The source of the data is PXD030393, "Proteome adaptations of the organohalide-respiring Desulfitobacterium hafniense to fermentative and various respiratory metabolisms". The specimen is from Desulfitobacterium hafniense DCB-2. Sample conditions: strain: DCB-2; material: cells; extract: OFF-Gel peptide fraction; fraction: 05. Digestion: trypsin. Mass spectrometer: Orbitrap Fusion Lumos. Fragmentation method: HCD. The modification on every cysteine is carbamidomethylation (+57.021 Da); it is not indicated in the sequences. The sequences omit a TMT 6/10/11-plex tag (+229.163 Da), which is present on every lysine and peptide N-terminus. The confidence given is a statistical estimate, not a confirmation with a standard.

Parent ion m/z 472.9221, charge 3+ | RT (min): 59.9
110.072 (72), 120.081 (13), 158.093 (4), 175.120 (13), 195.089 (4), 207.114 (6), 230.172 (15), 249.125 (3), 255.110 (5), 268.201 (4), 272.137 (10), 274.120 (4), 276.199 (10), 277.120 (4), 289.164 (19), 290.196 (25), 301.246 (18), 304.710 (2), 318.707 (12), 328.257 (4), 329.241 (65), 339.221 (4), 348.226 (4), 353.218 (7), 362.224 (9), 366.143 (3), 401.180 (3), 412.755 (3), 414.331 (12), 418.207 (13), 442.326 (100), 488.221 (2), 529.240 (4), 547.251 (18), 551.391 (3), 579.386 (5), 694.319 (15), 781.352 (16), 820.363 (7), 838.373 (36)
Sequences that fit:
- VIHGSFEENR (0.99)
Theoretical neutral mass: 1415.7360 Da
Matched intensity: 91%
Cleavages seen: 9 of 9
Residues the ladder does not order: none
Assigned peaks:
ion	m/z
H immonium	110.072
F immonium	120.081
y1-NH3	158.093
y1	175.120
int HG	195.089
cleaved tag	230.172
int FE-CO	249.125
y2-NH3	272.137
int FE	277.120
y2	289.164
b3 2+	290.196
a1	301.246
b4 2+	318.707
b1	329.241
b5-H2O 2+	353.218
b5 2+	362.224
y3-NH3	401.180
a2	414.331
y3	418.207
b2	442.326
y8 2+	488.221
y4-H2O	529.240
y4	547.251
a3	551.391
b3	579.386
y5	694.319
y6	781.352
y7-H2O	820.363
y7	838.373